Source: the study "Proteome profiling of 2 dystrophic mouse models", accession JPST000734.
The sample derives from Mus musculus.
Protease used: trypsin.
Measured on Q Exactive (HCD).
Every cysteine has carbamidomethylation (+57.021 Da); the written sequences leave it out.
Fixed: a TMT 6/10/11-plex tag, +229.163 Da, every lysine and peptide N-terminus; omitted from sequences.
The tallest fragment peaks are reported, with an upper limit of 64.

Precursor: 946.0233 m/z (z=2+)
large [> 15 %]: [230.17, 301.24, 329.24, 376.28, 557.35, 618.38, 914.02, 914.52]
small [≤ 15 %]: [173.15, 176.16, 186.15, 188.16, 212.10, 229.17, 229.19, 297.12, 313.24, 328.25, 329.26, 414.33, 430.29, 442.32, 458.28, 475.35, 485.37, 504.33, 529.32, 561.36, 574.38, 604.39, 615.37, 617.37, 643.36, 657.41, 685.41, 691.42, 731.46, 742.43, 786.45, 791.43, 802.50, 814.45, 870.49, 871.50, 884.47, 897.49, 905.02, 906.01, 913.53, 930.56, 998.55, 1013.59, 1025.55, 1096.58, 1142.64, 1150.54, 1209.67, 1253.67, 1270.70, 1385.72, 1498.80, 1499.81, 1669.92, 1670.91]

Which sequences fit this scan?
  VIDQEM(ox)QAIGGQK (almost certain)

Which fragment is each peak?
230.17 intact tag, 301.24 a1, 329.24 b1, 376.28 y1, 414.33 a2, 442.32 b2, 504.33 y2, 557.35 b3, 561.36 y3, 618.38 y4, 657.41 a4, 685.41 b4, 731.46 y5, 786.45 a5, 802.50 y6, 814.45 b5, 897.49 b6-CH4SO, 913.53 y7-NH3, 914.02 precursor-CH4SO^2, 914.52 precursor-CH4SO^2 M+1, 930.56 y7, 1013.59 y8-CH4SO, 1025.55 b7-CH4SO, 1096.58 b8-CH4SO, 1142.64 y9-CH4SO, 1209.67 b9-CH4SO, 1270.70 y10-CH4SO, 1385.72 y11-CH4SO

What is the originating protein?
Probable proline--tRNA ligase, mitochondrial (Pars2, Q8CFI5), residues 104 to 116.

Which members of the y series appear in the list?
y1, y2, y3, y4, y5, y6 and y7.

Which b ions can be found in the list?
b1, b2, b3, b4 and b5.

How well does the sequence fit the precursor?
Calculation gives m/z 946.0216, hence an error of +1.8 ppm.